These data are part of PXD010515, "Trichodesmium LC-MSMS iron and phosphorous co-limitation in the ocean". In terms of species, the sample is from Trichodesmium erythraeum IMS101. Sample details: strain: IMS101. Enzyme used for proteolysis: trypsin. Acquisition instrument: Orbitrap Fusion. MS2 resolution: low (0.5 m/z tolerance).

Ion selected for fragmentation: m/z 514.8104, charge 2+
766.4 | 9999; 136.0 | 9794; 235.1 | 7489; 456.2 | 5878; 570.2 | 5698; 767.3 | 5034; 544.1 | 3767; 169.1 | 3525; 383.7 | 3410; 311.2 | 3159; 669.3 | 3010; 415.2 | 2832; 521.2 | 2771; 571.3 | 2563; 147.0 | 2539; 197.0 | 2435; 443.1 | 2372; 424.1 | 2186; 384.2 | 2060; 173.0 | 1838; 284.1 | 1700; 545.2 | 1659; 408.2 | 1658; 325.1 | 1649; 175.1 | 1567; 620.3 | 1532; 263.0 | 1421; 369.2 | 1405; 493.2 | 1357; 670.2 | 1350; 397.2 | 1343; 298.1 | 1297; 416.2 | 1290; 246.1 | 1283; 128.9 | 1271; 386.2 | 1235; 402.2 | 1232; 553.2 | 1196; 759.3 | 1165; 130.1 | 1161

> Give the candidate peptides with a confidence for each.
VYPVNPIVK (0.99)

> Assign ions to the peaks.
766.4	y_7
136.0	imm. Y
235.1	a_2
456.2	y_4
570.2	y_5
767.3	y_7 M+1
383.7	y_7 2+
669.3	y_6
571.3	y_5 M+1
147.0	y_1
263.0	b_2
246.1	y_2
128.9	y_1-H2O
553.2	y_5-NH3

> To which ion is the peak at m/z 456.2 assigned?
Ion: y_4. m/z: 456.2. Corresponds to the last 4 residues (PIVK), charge 1+.

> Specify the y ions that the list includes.
y1, y2, y4, y5, y6 and y7.